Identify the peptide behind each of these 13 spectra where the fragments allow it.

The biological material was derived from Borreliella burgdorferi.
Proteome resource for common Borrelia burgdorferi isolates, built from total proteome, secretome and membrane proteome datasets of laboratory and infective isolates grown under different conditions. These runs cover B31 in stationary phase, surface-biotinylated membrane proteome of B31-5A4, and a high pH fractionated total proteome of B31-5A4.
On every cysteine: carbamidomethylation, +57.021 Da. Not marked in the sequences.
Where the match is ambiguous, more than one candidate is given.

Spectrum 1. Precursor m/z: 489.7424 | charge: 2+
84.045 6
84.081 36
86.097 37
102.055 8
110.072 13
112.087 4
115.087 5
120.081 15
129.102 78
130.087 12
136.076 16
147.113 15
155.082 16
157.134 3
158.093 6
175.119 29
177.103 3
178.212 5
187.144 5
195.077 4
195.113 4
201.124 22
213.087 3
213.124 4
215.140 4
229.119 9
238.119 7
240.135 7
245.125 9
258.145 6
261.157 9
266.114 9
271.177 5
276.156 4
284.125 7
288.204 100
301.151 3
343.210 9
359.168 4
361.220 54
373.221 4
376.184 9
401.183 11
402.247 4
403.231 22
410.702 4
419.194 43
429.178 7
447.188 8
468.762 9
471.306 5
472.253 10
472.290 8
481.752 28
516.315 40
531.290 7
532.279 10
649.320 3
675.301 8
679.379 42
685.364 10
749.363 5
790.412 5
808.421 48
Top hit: unknown
Neutral mass: 977.470 Da

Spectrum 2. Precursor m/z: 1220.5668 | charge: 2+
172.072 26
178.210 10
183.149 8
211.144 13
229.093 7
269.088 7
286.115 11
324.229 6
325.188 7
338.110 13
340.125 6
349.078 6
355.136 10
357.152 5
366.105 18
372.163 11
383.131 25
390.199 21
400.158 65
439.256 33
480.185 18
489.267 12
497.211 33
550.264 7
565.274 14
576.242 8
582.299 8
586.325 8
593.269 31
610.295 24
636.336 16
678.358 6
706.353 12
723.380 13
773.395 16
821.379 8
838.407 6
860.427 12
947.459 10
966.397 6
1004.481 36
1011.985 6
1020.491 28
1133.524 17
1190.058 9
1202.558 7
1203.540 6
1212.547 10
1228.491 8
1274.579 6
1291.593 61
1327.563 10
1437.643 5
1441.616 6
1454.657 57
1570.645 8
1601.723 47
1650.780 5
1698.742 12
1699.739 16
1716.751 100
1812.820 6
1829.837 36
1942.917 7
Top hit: no confident match
Neutral mass: 2439.119 Da

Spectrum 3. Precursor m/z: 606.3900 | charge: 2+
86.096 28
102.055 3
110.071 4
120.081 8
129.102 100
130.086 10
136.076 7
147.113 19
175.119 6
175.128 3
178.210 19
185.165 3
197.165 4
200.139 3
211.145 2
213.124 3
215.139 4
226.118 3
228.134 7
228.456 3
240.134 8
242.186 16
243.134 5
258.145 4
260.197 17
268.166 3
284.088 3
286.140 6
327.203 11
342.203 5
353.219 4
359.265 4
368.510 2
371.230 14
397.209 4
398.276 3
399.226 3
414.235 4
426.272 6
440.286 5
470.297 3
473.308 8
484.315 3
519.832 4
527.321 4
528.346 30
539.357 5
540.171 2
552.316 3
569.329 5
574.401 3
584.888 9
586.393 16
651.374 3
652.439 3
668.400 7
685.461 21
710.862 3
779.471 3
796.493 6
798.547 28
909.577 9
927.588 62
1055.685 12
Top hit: [Acetyl]-IKEIVLNVIK at M+1
Chance of being right: 0.90
Calculated monoisotopic mass: 1209.7697 Da
Neutral mass: 1210.765 Da (M+1 peak)
Assigned peaks:
y1	147.113
y2	260.197
y3	359.265
y4	473.308
y5	586.393
y6	685.461
y7	798.547
y8	927.588
y9	1055.685
y9(2+)	528.346
y1-H2O	129.102
y1-NH3	130.086
y2-H2O	242.186
y8-H2O	909.577
y9-NH3(2+)	519.832
int. LN-CO	200.139
int. EI-CO	215.139
int. LN	228.134
int. KE-H2O	240.134
int. EI	243.134
int. KE	258.145
int. VLN	327.203
int. EIV	342.203
int. KEI-H2O	353.219
int. KEI	371.230
int. VLNV	426.272
int. IVLN	440.286
int. KEIV	470.297
imm. L/I	86.096
imm. E	102.055

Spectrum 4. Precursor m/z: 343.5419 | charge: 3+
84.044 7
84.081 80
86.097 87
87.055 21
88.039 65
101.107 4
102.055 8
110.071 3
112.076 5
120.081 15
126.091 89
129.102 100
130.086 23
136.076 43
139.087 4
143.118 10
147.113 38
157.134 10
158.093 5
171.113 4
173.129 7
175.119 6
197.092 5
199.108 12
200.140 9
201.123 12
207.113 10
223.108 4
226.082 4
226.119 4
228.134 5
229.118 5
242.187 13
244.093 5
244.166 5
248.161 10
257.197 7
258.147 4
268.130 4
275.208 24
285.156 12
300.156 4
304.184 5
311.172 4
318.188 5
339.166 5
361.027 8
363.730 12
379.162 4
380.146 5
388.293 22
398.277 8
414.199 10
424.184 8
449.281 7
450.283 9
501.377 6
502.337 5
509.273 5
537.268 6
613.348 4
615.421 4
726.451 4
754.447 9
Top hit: [Acetyl]-NKENILKK
Chance of being right: 0.99
Calculated monoisotopic mass: 1027.6026 Da
Neutral mass: 1027.604 Da
Assigned peaks:
y1	147.113
y2	275.208
y3	388.293
y4	501.377
y5	615.421
b2	285.156
b3	414.199
y1-H2O	129.102
y1-NH3	130.086
y2-H2O	257.197
y6-H2O	726.451
y6-H2O(2+)	363.730
b2-NH3	268.130
imm. E-H2O	84.044
imm. K-NH3	84.081
imm. L/I	86.097
imm. N	87.055
imm. K	101.107
imm. E	102.055

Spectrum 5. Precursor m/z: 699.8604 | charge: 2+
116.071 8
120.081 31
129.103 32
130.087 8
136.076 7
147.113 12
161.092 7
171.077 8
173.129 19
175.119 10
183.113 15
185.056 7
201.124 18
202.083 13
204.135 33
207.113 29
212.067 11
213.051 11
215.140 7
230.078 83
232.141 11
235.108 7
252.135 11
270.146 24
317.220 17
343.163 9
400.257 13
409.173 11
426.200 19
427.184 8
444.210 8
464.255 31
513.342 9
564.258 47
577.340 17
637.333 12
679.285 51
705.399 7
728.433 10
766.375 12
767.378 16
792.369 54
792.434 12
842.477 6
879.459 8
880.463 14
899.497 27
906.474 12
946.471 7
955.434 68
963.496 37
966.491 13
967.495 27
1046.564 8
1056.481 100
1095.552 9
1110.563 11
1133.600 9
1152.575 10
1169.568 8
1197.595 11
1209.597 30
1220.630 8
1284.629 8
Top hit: ISSFGNSQIM[Oxidation]IGK at M+1
Chance of being right: 0.99
Calculated monoisotopic mass: 1396.7021 Da
Neutral mass: 1397.706 Da (M+1 peak)
Assigned peaks:
y1	147.113
y2	204.135
y3	317.220
y4	464.255
y5	577.340
y6	705.399
y7	792.434
y8	906.474
y9	963.496
y10	1110.563
y11	1197.595
y12	1284.629
b2	201.124
y1-H2O	129.103
y1-NH3	130.087
y4-CH4SO	400.257
y5-CH4SO	513.342
y7-CH4SO	728.433
y8-CH4SO	842.477
y9-CH4SO	899.497
y9-NH3	946.471
y10-CH4SO	1046.564
y11-CH4SO	1133.600
y12-CH4SO	1220.630
b2-H2O	183.113
b3-H2O	270.146
a2	173.129
imm. F	120.081

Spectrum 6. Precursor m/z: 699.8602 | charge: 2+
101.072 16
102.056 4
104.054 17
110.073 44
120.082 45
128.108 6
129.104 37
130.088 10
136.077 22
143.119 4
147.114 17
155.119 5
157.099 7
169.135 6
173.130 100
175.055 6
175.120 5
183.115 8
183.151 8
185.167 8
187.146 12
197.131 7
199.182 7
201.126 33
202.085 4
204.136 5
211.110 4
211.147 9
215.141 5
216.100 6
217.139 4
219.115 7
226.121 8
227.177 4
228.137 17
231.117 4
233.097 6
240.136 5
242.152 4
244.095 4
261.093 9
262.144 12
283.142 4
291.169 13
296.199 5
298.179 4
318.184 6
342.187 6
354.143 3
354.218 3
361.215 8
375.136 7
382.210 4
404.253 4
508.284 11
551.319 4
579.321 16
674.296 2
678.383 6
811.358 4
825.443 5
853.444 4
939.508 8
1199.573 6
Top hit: no reliable match
Neutral mass: 1397.706 Da

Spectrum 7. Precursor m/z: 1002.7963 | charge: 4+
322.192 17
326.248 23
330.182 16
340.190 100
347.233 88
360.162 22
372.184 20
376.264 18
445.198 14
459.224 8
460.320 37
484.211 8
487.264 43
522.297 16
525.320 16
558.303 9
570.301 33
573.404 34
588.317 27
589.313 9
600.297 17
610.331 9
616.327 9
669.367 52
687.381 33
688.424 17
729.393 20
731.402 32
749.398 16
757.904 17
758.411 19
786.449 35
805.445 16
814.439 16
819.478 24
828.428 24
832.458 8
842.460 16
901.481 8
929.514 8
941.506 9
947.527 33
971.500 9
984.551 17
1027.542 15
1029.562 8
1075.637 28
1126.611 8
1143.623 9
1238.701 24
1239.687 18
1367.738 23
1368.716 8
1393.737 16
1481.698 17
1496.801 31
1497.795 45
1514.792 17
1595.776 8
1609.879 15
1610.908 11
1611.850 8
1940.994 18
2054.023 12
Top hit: no reliable match
Neutral mass: 4007.156 Da

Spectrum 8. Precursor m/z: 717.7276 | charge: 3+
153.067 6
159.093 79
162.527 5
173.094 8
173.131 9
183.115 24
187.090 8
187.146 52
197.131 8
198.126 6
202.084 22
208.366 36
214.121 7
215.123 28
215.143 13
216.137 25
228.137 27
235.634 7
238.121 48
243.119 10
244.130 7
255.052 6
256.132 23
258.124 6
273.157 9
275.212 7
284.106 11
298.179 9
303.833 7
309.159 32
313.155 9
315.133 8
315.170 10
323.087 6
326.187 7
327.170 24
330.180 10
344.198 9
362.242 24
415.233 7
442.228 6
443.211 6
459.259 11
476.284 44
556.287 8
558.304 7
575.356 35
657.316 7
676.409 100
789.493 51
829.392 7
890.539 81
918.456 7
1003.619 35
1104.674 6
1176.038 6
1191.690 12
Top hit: unknown
Neutral mass: 2150.161 Da

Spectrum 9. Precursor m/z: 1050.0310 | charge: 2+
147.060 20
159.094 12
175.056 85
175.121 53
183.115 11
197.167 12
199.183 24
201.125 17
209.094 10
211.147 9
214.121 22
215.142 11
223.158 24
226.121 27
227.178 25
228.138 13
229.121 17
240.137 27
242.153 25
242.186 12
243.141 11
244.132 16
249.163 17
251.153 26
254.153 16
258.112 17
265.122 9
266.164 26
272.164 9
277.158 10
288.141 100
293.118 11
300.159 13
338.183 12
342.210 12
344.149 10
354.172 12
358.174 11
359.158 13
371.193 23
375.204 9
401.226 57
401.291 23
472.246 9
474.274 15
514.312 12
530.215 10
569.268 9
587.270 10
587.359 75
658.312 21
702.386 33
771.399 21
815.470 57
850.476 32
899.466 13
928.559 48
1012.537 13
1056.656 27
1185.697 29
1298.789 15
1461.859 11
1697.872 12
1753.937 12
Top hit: unassigned
Neutral mass: 2098.047 Da

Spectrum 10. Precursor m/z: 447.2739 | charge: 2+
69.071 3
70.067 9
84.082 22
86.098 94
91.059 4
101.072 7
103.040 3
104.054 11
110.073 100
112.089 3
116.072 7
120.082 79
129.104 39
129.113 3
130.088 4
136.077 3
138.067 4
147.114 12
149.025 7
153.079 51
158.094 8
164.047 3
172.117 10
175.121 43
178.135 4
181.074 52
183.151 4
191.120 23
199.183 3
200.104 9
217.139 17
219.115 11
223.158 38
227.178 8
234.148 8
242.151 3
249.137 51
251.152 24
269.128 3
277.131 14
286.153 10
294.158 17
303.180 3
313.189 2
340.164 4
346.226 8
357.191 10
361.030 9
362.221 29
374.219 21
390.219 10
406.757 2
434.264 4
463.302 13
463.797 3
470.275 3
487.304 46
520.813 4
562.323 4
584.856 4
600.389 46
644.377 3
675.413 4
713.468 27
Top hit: [Acetyl]-HLLLAQR at M+1
Chance of being right: 0.99
Calculated monoisotopic mass: 891.5290 Da
Neutral mass: 892.533 Da (M+1 peak)
Assigned peaks:
y1	175.121
y2	303.180
y3	374.219
y4	487.304
y5	600.389
y6	713.468
y1-NH3	158.094
y2-NH3	286.153
y3-NH3	357.191
y4-NH3	470.275
int. LAQ	313.189
imm. L/I	86.098
imm. Q	101.072
imm. H	110.073
imm. R-NH3	112.089
imm. R	129.113

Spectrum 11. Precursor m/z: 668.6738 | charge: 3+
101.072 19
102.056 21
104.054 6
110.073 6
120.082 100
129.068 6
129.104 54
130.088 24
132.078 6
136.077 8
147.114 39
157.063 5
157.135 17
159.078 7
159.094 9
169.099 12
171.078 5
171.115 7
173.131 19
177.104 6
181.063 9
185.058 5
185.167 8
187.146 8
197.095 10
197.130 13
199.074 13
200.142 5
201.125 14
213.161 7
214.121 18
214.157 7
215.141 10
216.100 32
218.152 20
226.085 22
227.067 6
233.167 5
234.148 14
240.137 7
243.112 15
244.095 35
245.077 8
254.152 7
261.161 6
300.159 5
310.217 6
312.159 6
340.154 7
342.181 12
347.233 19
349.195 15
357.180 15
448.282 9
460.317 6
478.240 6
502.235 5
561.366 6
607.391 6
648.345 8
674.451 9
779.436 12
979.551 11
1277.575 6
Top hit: not identified
Neutral mass: 2003.000 Da

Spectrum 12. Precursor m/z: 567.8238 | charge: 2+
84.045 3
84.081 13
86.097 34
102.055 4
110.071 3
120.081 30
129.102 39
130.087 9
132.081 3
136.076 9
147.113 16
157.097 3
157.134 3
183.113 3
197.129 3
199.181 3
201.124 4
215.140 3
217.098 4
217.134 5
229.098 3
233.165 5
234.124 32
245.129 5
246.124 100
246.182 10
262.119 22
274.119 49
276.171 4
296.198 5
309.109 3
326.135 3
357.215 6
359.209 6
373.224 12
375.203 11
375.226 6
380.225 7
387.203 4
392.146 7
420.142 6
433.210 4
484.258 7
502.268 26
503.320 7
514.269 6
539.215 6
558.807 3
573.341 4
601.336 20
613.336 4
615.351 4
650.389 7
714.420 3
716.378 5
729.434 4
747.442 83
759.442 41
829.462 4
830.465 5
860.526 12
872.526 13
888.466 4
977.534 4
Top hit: unassigned
Neutral mass: 1133.633 Da

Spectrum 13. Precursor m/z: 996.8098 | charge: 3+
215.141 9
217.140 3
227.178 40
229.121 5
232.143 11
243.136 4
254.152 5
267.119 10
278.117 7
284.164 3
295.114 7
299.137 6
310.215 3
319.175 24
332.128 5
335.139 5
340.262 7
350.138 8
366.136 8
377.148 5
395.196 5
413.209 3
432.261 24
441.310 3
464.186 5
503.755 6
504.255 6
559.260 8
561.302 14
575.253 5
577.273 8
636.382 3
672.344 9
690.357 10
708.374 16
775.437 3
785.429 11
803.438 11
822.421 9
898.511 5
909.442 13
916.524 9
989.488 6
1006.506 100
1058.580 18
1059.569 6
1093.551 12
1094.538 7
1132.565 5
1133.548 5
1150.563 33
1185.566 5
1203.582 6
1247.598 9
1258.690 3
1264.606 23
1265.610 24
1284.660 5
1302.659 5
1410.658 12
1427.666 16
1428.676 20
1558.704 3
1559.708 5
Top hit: none found
Neutral mass: 2987.408 Da